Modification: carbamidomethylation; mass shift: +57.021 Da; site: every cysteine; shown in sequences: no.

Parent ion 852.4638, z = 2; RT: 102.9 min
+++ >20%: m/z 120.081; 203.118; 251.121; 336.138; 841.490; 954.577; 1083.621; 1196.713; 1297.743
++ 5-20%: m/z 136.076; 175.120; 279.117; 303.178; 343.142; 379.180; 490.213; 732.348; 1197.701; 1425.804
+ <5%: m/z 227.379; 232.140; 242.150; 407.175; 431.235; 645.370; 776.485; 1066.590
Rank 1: FMGATIELPVTLQAGR
ID confidence: firm
Alternatives: none
Modified residues: none; Molecular formula: C76H126N20O22S; Precursor error: +3.2 ppm; Share of listed intensity explained: 87%; Bonds covered: 12 of 15; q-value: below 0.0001; Organism: Paracoccus denitrificans; Precursor neutral mass: 1702.913 Da
Fragment matches:
y8: 841.490
y10: 1083.621
y9: 954.577
b3: 336.138
y12: 1297.743
y11: 1196.713
a2: 251.121
F immonium: 120.081
y1: 175.120
y14: 1425.804
y3: 303.178
b5-H2O: 490.213
b2: 279.117
a4: 379.180
b7-H2O: 732.348
y10-NH3: 1066.590
y4: 431.235
y6: 645.370
int. LQ: 242.150
b4: 407.175
y2: 232.140

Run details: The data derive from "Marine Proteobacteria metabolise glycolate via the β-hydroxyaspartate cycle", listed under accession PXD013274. Source species: Paracoccus denitrificans PD1222. Sample conditions: strain: PD1222; material: cells; time: mid-exponential phase; extract: SDS lysate, tryptic peptides (SP3). Digestion was done with trypsin. The peptides were measured on Q Exactive.